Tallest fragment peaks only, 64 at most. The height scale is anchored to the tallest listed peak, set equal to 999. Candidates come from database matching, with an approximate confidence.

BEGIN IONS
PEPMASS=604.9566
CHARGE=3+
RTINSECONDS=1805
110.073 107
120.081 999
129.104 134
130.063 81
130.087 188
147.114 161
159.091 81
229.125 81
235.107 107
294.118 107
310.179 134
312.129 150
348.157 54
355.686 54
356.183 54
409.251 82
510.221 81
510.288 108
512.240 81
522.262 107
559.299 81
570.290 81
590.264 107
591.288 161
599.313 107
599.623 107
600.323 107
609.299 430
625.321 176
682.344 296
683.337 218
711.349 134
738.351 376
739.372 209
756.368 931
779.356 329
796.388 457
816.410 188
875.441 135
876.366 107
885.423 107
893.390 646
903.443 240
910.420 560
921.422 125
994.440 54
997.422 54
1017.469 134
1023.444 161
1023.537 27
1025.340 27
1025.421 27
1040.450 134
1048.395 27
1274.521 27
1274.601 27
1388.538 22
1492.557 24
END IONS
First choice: SSHPISFFNNGDTVYK
Confidence: 0.99
Other possibilities: -
Elemental formula: C82H117N21O26
Calculated mass: 1811.8479 Da
Precursor error: +0.1 ppm
Bond coverage: 12 of 15
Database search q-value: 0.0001
Protein match: Early nodulin-like protein (CEY00_Acc21863, A0A2R6PRM4)
Organism: Actinidia chinensis
Measured neutral mass: 1811.848 Da
Order not shown by the fragments: S1-H3, P4-I5
Identified fragments: 110.07 immonium H | 120.08 immonium F | 129.10 y1-H2O | 130.09 y1-NH3 | 147.11 y1 | 235.11 internal SF | 294.12 b3-H2O | 310.18 y2 | 312.13 b3 | 409.25 y3 | 510.29 y4 | 522.26 b5 | 591.29 b6-H2O | 609.30 b6 | 625.32 y5 | 682.34 y6 | 738.35 b7-H2O | 756.37 b7 | 779.36 y7-NH3 | 796.39 y7 | 875.44 a8 | 885.42 b8-H2O | 893.39 y8-NH3 | 903.44 b8 | 910.42 y8 | 1017.47 b9 | 1040.45 y9-NH3

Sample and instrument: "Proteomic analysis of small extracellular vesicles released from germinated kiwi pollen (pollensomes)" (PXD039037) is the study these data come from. Origin (species): Actinidia chinensis. The sample: material: extracellular vesicles from pollen; treatment: germinated pollen; medium: germination medium (10% sucrose, boric acid, calcium nitrate). Proteolysis was carried out with trypsin. Mass spectrometer: TripleTOF 6600.